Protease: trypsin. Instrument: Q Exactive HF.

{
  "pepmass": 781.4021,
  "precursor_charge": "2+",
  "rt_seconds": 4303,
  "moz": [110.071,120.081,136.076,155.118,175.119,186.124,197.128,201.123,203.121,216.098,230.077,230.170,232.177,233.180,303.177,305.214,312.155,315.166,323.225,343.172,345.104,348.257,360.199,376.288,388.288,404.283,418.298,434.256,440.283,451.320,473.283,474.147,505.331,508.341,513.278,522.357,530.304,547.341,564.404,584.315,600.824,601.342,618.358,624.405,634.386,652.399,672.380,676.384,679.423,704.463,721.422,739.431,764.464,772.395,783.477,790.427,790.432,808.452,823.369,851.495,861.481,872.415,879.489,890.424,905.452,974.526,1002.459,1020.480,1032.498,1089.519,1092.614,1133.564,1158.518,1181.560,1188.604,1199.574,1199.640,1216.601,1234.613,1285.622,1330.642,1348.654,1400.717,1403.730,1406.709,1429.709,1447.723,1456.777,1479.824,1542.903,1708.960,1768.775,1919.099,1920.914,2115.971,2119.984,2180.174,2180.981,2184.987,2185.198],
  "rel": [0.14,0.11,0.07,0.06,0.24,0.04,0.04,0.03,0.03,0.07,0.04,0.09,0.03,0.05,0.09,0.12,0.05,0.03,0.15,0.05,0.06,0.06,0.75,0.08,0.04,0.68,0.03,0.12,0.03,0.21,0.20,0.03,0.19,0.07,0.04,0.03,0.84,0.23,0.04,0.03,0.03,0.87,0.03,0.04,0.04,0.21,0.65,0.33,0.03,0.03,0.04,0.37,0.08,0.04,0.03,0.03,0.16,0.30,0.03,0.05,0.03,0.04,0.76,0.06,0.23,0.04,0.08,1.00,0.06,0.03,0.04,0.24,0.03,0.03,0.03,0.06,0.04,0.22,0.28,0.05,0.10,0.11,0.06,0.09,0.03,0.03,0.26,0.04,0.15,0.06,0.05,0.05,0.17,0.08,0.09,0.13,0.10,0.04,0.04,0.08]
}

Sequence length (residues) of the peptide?
The peptide is 12 residues long.

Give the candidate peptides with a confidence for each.
  (tmtpro)-VTFSC(triox)AAGLGQR 90%

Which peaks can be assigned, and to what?
imm F	120.08
y1	175.12
y2	303.18
cleaved tag	305.21
y3-NH3	343.17
y3	360.20
a1	376.29
b1	404.28
y4	473.28
b2	505.33
y5-NH3	513.28
y5	530.30
y6-NH3	584.32
y6	601.34
a3	624.41
b3-H2O	634.39
b3	652.40
y7	672.38
b4-H2O	721.42
b4	739.43
parent-H2O²⁺	772.40
y8	823.37
b5-H2O	872.42
b5	890.42
b7	1032.50
b8	1089.52
y11	1158.52

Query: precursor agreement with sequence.
The deviation from the calculated m/z of 781.4018 is +0.4 ppm.

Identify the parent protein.
Dynactin subunit 1 (Dctn1, P28023), residues 1250 to 1261 (other genes whose proteins hold it: 1).

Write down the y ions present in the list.
y1, y2, y3, y4, y5, y6, y7, y8 and y11.

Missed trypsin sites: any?
Count: 0.